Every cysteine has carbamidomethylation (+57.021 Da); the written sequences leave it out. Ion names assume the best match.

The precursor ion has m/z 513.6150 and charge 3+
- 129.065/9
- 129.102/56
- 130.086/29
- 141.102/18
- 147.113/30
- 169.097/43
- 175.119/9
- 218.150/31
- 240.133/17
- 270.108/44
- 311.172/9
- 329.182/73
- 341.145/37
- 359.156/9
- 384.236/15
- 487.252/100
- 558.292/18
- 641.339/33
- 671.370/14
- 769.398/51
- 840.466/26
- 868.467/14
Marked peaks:
* 147.11 = y1 +K
* 218.15 = y2 +A
* 487.25 = y5 +PGD
* 558.29 = y6 +A
* 671.37 = y7 +L
* 384.24 = b3 +RLN
* 641.34 = b5 +QE
* 769.40 = b6 +Q
* 868.47 = b7 +V
* 129.10 = y1-H2O
* 130.09 = y1-NH3
* 840.47 = a7
* 141.10 = internal AP-CO
* 169.10 = internal AP
* 270.11 = internal PGD
* 341.15 = internal APGD
Candidate: RLNQEQVLAPGDAK (0.99)
Modified residues: none; Theoretical neutral mass: 1537.8213 Da; Precursor error: +1.2 ppm; Bonds covered: 8 of 13; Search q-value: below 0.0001

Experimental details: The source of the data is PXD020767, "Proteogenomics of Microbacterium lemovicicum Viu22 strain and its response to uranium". The sample under study is from Microbacterium sp. LEw-1055. Sample details: strain: Viu22. Enzyme: trypsin. Instrument for these spectra: Q Exactive HF.